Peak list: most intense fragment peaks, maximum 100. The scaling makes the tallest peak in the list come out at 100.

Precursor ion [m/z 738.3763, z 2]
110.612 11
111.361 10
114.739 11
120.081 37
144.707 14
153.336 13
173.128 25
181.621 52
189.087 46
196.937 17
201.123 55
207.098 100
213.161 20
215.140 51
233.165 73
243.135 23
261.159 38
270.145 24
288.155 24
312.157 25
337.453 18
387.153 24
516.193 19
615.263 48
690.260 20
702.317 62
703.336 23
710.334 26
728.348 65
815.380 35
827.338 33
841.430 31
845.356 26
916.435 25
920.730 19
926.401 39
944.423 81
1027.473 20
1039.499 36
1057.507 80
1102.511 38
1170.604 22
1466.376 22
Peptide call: ELSPSSDEVIIVTS (90%)
PTMs: none; Error: -1.5 ppm; Explained intensity: 43%; Cleavage: one end was not made by the enzyme; Residues the ladder does not order: E1-L2, S3-E8, I11-V12, T13-S14
Annotated peaks: 189.087 is y2-H2O+, 207.098 is y2+, 215.140 is a2+, 243.135 is b2+, 288.155 is y3-H2O+, 312.157 is b3-H2O+, 387.153 is int. PSSD, 516.193 is int. PSSDE, 615.263 is int. PSSDEV, 827.338 is b8-H2O+, 845.356 is b8+, 916.435 is a9+, 944.423 is b9+, 1039.499 is b10-H2O+, 1057.507 is b10+

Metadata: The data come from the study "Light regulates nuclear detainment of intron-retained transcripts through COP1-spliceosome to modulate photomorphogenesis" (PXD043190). Organism of origin: Arabidopsis thaliana. Conditions of this sample: genotype: DCS1 overexpression (YFP tag); treatment: immunoprecipitation bait DCS1 (YFP tag). Protein cleavage by trypsin. Acquisition: HCD on Orbitrap Fusion.